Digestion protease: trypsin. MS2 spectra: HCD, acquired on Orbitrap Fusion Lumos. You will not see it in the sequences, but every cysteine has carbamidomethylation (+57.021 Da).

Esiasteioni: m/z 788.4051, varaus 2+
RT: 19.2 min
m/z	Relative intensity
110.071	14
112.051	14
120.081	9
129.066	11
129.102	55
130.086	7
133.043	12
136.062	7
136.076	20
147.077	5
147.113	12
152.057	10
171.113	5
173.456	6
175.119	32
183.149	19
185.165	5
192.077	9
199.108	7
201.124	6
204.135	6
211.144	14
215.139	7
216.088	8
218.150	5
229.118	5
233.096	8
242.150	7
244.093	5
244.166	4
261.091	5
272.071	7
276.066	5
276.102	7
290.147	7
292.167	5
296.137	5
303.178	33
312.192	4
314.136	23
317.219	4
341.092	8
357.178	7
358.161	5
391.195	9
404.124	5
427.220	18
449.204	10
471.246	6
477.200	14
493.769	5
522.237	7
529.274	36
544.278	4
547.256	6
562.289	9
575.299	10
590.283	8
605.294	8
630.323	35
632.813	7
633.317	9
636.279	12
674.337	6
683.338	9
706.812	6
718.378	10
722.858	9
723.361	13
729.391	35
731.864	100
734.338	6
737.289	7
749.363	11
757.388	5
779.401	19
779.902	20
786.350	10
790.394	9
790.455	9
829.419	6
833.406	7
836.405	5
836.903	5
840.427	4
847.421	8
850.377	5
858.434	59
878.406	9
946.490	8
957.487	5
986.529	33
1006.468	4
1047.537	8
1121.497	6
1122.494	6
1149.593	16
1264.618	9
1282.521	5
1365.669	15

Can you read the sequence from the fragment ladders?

The neutral mass of the precursor (m/z 788.4051, 2+) is 1574.796 Da.

From a start of water plus a proton (19.018), the y ions read from the C-terminal end:
y1 175.119: +156.101 = R
y2 303.178: +128.059 = Q
y4 529.274: +226.096 = a gap that could be E + P
y5 630.323: +101.049 = T
y6 729.391: +99.068 = V
y7 858.434: +129.043 = E
y8 986.529: +128.095 = K
y9 1149.593: +163.064 = Y
y10 1264.618: +115.025 = D
y11 1365.669: +101.051 = T
From the last y ion up to MH+: 210.13 = a gap that could be L/I + P

Series: b; read from: N-terminus; start: a proton (1.007):
b2 211.144: +210.137 = a gap that could be L/I + P
b3 312.192: +101.048 = T
b4 427.220: +115.028 = D
b5 590.283: +163.063 = Y
b6 718.378: +128.095 = K
b7 847.421: +129.043 = E
b8 946.490: +99.069 = V
b9 1047.537: +101.047 = T

Reading, N- to C-terminus: [210.137 Da]TDYKEVT[226.096 Da]QR (unresolved stretches are given as masses).

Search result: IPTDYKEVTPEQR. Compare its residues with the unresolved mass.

210.137 = IP (calculated 210.137)
226.096 = PE (calculated 226.095)
Its calculated mass is 1574.794 Da, and the precursor gives 1574.796.

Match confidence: 0.99
Ions assigned: 136.076 imm Y; 171.113 PT-CO internal; 175.119 y1; 183.149 a2; 199.108 PT internal; 201.124 VT internal; 211.144 b2; 229.118 EV internal; 292.167 YK internal; 303.178 y2; 312.192 b3; 314.136 PTD internal; 427.220 b4; 477.200 PTDY internal; 493.769 y8(2+); 529.274 y4; 562.289 a5; 575.299 y9(2+); 590.283 b5; 605.294 PTDYK internal; 630.323 y5; 632.813 y10(2+); 633.317 y10(2+) isotope; 674.337 y11-H2O(2+); 683.338 y11(2+); 718.378 b6; 722.858 y12-H2O(2+); 723.361 y12-H2O(2+) isotope; 729.391 y6; 731.864 y12(2+); 734.338 PTDYKE internal; 779.401 precursor-H2O(2+); 779.902 precursor-H2O(2+) isotope; 840.427 y7-H2O; 847.421 b7; 858.434 y7; 946.490 b8; 986.529 y8; 1047.537 b9; 1149.593 y9; 1264.618 y10; 1365.669 y11